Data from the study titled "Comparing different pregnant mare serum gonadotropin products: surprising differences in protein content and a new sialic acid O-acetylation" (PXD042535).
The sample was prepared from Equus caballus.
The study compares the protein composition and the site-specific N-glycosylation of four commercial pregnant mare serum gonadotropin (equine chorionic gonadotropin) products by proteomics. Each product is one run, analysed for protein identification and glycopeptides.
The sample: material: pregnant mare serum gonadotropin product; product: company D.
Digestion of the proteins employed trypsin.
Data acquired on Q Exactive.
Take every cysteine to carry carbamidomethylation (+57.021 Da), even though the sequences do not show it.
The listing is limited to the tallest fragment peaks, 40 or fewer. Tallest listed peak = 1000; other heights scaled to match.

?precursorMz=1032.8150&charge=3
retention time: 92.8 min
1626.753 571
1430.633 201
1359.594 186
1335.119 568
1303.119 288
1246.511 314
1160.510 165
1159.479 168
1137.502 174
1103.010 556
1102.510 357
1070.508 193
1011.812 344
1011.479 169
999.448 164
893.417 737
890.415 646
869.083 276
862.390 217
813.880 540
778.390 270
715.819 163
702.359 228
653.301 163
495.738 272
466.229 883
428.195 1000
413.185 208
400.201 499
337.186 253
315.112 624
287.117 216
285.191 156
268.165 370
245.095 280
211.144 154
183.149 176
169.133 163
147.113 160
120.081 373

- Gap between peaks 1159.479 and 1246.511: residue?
  The distance between the peaks is 87.032, which fits the residue mass of serine (S), 87.032.

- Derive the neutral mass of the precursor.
  Evaluating 3 × (m/z − 1.00728) gives 3095.423 Da.

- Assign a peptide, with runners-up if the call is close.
  LPGCPPGVDPM[+15.9949]VSFPVALSCHCGPCQIK 98%

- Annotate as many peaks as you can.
  120.081 (imm F), 147.113 (y1), 183.149 (a2), 211.144 (b2), 245.095 (int. PM[+15.9949]), 268.165 (b3), 315.112 (int. PGC), 400.201 (a4), 428.195 (b4), 466.229 (int. PPGVD), 702.359 (y6), 715.819 (y12^2+), 778.390 (b8), 813.880 (y14^2+), 862.390 (y7), 893.417 (b9), 999.448 (y8), 1011.479 (parent-64^3+), 1011.812 (parent-64^3+ M+1), 1070.508 (y19-64^2+), 1102.510 (y19^2+), 1103.010 (y19^2+ M+1), 1137.502 (b11), 1159.479 (y9), 1246.511 (y10), 1303.119 (y24-64^2+), 1335.119 (y24^2+), 1359.594 (y11), 1430.633 (y12), 1626.753 (y14)

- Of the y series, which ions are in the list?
  y1, y6, y7, y8, y9, y10, y11, y12, y14, y19 and y24.

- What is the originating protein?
  Lutropin/choriogonadotropin subunit beta (LHB, P08751), residues 89 to 116; number of other genes with the same peptide: 1.

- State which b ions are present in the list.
  b2, b3, b4, b8, b9 and b11.

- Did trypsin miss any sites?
  No missed sites.